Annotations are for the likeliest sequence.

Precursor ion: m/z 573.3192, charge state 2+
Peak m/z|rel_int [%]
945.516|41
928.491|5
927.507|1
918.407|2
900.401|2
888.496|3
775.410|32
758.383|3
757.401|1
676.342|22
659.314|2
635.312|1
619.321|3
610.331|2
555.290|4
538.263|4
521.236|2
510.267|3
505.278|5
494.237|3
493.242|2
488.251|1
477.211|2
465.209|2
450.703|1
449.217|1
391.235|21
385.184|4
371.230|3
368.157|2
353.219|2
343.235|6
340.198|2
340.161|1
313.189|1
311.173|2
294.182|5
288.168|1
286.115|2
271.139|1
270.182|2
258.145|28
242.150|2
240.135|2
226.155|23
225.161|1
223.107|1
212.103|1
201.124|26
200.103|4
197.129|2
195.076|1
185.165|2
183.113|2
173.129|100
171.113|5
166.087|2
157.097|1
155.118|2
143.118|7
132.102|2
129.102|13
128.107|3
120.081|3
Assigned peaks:
| m/z | ion |
|---|---|
| 166.087 | y1 +F |
| 294.182 | y2 +K |
| 391.235 | y3 +P |
| 505.278 | y4 +N |
| 619.321 | y5 +N |
| 676.342 | y6 +G |
| 775.410 | y7 +V |
| 888.496 | y8 +I |
| 945.516 | y9 +G |
| 201.124 | b2 +TV |
| 258.145 | b3 +G |
| 371.230 | b4 +I |
| 488.251 | y4-17 |
| 659.314 | y6-17 |
| 758.383 | y7-17 |
| 928.491 | y9-17 |
| 183.113 | b2-18 |
| 240.135 | b3-18 |
| 353.219 | b4-18 |
| 173.129 | a2 |
| 343.235 | a4 |
| 129.102 | int. VG-28 |
| 143.118 | int. GI-28 |
| 157.097 | int. VG |
| 171.113 | int. GI |
| 212.103 | int. NP |
| 226.155 | int. PK |
| 270.182 | int. VGI |
| 271.139 | int. VGN |
| 286.115 | int. GNN |
| 340.198 | int. NPK |
| 385.184 | int. VGNN |
| 120.081 | imm F |
Proposed peptide: TVGIVGNNPKF, probability 0.99
Mods: none; Chemical formula: C52H84N14O15; Mass error: -0.2 ppm; Matched intensity: 86%; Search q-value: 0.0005; Observed mass: 1144.624 Da; Termini: one end was not made by the enzyme

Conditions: The sample comes from Caenorhabditis elegans. The sample: strain: syp-4::ha(ie29); gfp::cosa-1(meIs8); genotype: HA-tagged SYP-4, GFP-tagged COSA-1; material: meiotic nuclei from germline; time: young adult (48 hours after L1); medium: peptone-enriched nematode growth medium with E. coli OP50; treatment: bait: anti-HA antibody (SYP-4::HA); extract: anti-HA immunoprecipitation, in-gel digestion. For digestion, chymotrypsin was used.